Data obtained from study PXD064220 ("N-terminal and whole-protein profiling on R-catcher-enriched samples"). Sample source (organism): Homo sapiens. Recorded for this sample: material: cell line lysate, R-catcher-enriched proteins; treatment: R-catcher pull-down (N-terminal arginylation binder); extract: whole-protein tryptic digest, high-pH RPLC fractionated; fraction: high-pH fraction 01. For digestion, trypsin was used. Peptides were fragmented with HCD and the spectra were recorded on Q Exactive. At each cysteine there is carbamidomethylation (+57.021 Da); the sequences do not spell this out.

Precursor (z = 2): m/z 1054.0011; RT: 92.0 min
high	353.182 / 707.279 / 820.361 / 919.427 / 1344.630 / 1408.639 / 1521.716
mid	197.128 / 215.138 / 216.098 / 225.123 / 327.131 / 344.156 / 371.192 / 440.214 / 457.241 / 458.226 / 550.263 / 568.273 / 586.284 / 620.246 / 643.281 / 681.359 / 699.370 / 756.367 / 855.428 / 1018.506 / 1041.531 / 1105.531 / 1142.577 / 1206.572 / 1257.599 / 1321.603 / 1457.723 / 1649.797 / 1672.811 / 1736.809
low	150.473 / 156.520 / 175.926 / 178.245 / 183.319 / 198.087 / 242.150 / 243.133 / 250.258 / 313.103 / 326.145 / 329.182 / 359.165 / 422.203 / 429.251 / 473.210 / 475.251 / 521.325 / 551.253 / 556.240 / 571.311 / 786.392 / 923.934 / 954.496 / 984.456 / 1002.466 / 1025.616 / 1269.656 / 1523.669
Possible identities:
1) ELQSQISDTSVVLSM[+15.9949]D[-18.0106]NSR: fairly confident, 85%
Elemental formula: C85H143N25O35S; Intensity explained: 91%; Bond coverage: 14 of 18
What each peak is: y4 473.21, y5 620.25, y6 707.28, y7 820.36, y8 919.43, y9 1018.51, y10 1105.53, y11 1206.57, y12 1321.60, y13 1408.64, y14 1521.72, y15 1649.80, y16 1736.81, b2 243.13, b3 371.19, b4 458.23, b5 586.28, b6 699.37, b7 786.39, b9 1002.47, y3-NH3 359.17, y6-CH4SO 643.28, y7-CH4SO 756.37, y8-CH4SO 855.43, y9-CH4SO 954.50, y10-CH4SO 1041.53, y11-CH4SO 1142.58, y12-CH4SO 1257.60, y13-CH4SO 1344.63, y14-CH4SO 1457.72, y16-CH4SO 1672.81, y17-H2O²⁺ 923.93, b2-H2O 225.12, b3-H2O 353.18, b4-H2O 440.21, b5-H2O 568.27, b6-H2O 681.36, b9-H2O 984.46, a2 215.14, int. QS-H2O 198.09, int. QS 216.10, int. LQ 242.15, int. QSQ-H2O 326.15, int. LQS 329.18, int. QSQ 344.16, int. LQSQ 457.24